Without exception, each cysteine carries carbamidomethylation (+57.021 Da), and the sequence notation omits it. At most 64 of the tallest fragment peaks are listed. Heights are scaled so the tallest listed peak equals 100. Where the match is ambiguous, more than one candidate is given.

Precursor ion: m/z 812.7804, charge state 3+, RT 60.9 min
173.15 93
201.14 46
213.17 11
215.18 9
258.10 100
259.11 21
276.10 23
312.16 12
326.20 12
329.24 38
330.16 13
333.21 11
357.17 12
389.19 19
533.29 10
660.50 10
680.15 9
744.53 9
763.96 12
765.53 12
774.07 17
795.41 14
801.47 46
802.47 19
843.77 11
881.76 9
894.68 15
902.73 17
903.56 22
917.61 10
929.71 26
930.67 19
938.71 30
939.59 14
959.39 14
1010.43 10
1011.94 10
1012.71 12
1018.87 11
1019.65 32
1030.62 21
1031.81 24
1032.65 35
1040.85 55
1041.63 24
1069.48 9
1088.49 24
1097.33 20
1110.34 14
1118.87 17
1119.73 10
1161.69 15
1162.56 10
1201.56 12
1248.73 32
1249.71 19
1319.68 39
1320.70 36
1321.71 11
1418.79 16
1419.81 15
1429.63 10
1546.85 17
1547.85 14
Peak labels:
* 276.10 = y2
* 389.19 = y3
* 801.47 = y7
* 1030.62 = y9
* 1161.69 = y10
* 1248.73 = y11
* 1319.68 = y12
* 660.50 = y12++
* 1418.79 = y13
* 1546.85 = y14
* 774.07 = y14++
* 938.71 = y17++
* 1011.94 = y18++
* 1040.85 = y19++
* 1118.87 = y21++
* 201.14 = b2
* 258.10 = b3
* 357.17 = b4
* 917.61 = b18++
* 173.15 = a2
* 329.24 = a4
* 533.29 = a6
* 929.71 = y8 or y17-H2O++
* 802.47 = y7 13C
* 1162.56 = y10 13C
* 1249.71 = y11 13C
* 1320.70 = y12 13C
* 1419.81 = y13 13C
* 1547.85 = y14 13C
Peptide matches:
1. SLGVGFATR[+0.9840]QVASMTKPTTIIEK (0.90)
Modifications: citrullination on R9
Precursor error: +4.1 ppm
Bonds covered: 15 of 22
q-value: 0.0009
Protein: Fatty acid-binding protein, heart (FABP3, P05413)
Residues: 23-45
Protein's organism: Homo sapiens
Stretches of unproven order: S1-L2, A7-R9, T15-K16, P17-T18, T19-I20, E22-K23

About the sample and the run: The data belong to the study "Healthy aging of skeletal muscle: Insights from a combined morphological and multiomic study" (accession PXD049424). The biological material was derived from Homo sapiens. The sample: material: skeletal muscle biopsy; clinical group: healthy (no neuromuscular disorder); extract: whole tissue protein lysate, tryptic digest. Enzyme used for proteolysis: trypsin. How were the spectra acquired? On Orbitrap Fusion Lumos, using HCD. Expect fragment mass errors of up to 0.5 m/z.